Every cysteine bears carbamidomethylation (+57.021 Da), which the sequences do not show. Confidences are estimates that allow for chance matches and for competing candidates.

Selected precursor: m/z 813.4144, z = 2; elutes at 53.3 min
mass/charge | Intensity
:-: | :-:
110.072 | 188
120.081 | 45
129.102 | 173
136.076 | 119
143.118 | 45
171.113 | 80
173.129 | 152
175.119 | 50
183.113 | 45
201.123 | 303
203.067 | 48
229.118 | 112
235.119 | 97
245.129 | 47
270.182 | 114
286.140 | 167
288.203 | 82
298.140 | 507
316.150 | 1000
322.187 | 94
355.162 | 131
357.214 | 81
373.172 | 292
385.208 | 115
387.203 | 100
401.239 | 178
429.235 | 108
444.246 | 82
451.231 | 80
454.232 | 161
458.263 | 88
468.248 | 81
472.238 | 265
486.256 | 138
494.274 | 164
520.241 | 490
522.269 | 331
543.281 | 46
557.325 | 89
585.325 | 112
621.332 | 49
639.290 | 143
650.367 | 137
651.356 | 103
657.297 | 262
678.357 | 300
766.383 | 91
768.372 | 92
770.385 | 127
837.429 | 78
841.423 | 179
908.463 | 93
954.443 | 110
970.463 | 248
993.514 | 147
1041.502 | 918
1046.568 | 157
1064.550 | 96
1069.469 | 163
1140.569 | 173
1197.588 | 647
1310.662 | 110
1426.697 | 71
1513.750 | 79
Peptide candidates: {"ISDLGVAEALHPFAAD": "firm"}
Mods: none
Chemical formula: C73H112N18O24
Share of listed intensity explained: 68%
Order not fixed by the main ion series: I1-S2, P12-D16
Fragment matches: y5 (520.24), y6 (657.30), y7 (770.39), y8 (841.42), y9 (970.46), y10 (1041.50), y11 (1140.57), y12 (1197.59), y13 (1310.66), b2 (201.12), b3 (316.15), b4 (429.24), b5 (486.26), b6 (585.33), y6-H2O (639.29), b2-H2O (183.11), b3-H2O (298.14), b5-H2O (468.25), a2 (173.13), a4 (401.24), a5 (458.26), int. LG-CO (143.12), int. LG (171.11), int. SD (203.07), int. DL (229.12), int. HP (235.12), int. PF (245.13), int. LGV (270.18), int. DLG (286.14), int. ALH (322.19), int. SDLG (373.17), int. DLGV (385.21), int. PFAA (387.20), int. EALH (451.23), Imm-H (110.07), Imm-F (120.08)

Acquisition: In terms of species, the sample is from Homo sapiens. The experiment used HCD for fragmentation.